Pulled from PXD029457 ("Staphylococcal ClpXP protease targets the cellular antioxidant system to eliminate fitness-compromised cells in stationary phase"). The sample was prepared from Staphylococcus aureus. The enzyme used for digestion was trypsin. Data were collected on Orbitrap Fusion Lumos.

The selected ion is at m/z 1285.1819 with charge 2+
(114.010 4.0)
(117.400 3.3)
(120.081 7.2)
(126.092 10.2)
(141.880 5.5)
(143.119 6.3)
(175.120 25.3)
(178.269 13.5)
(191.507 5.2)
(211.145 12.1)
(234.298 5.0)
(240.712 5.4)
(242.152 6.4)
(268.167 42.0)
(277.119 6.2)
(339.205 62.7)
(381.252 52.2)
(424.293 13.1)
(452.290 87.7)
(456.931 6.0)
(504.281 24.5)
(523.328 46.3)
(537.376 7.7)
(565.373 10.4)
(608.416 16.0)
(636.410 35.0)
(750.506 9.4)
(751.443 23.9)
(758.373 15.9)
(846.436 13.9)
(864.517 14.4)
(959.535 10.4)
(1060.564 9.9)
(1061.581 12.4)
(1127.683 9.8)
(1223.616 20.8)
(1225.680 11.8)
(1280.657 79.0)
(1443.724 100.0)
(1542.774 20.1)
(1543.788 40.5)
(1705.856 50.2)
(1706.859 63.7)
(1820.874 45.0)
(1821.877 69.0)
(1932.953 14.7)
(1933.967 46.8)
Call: IPK[+42.0106]ALALDYVYGYTIINDITDR, probability 90%
Mods: acetylation on K3 | Calculated mass: 2568.3476 Da | Precursor error: +0.7 ppm | Intensity explained: 81% | Cleavages seen: 14 of 21 | Protein match: Uncharacterized protein SAV0968 (SAV0968, Q99VC2) | Residues: 160-181 | Order not shown by the fragments: I1-P2, G12-Y13, T14-I15, I16-D18, I19-D21
Ion assignments:
m/z 175.120: y(1)
m/z 504.281: y(4)
m/z 846.436: y(7)
m/z 1060.564: y(9)
m/z 1280.657: y(11)
m/z 1443.724: y(12)
m/z 1542.774: y(13)
m/z 1705.856: y(14)
m/z 1820.874: y(15)
m/z 1933.967: y(16)
m/z 211.145: b(2)
m/z 381.252: b(3)
m/z 452.290: b(4)
m/z 565.373: b(5)
m/z 636.410: b(6)
m/z 864.517: b(8)
m/z 424.293: a(4)
m/z 537.376: a(5)
m/z 608.416: a(6)
m/z 242.152: internal K[+42.0106]A
m/z 268.167: internal PK[+42.0106]
m/z 339.205: internal PK[+42.0106]A
m/z 523.328: internal PK[+42.0106]ALA
m/z 126.092: Imm-K(ac)-NH3
m/z 143.119: Imm-K(ac)
m/z 1706.859: y(14) isotope
m/z 1821.877: y(15) isotope